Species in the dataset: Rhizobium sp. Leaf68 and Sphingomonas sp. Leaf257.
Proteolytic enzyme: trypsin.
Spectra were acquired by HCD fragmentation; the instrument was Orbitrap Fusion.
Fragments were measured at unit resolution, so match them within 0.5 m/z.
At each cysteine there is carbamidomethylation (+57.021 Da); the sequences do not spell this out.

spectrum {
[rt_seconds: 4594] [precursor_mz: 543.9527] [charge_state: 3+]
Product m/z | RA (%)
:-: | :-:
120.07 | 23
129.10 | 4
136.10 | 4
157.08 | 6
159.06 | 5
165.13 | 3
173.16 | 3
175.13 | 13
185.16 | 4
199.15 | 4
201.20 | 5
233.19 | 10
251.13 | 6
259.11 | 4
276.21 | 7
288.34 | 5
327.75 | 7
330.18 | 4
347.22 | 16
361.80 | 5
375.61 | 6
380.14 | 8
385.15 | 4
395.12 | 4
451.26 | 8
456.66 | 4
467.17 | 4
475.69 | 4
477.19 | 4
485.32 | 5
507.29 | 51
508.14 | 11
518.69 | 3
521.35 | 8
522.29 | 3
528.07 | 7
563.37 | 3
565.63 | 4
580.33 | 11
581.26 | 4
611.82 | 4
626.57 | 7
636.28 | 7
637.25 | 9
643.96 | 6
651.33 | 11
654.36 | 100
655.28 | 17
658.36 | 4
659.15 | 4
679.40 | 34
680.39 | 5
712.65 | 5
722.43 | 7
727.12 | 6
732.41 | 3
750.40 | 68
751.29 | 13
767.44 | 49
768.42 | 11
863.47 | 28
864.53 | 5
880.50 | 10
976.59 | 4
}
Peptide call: LHEAEVAILFCATR (secure)
Monoisotopic mass: 1628.8345 Da
Precursor error: +1.1 ppm
Bonds covered: 12 of 13
Precursor neutral mass: 1628.836 Da
Order not fixed by the main ion series: L1-H2
Identified fragments: y1 at 175.13 | y2 at 276.21 | y3 at 347.22 | y4 at 507.29 | y5 at 654.36 | y6 at 767.44 | y7 at 880.50 | b2 at 251.13 | b3 at 380.14 | b4 at 451.26 | b5 at 580.33 | b6 at 679.40 | b7 at 750.40 | b8 at 863.47 | b9 at 976.59 | y1-H2O at 157.08 | y3-NH3 at 330.18 | y5-H2O at 636.28 | y5-NH3 at 637.25 | b2-H2O at 233.19 | b7-H2O at 732.41 | a6 at 651.33 | F immonium at 120.07 | y4 13C at 508.14 | b5 13C at 581.26 | y5 13C at 655.28 | b6 13C at 680.39 | b7 13C at 751.29 | y6 13C at 768.42 | b8 13C at 864.53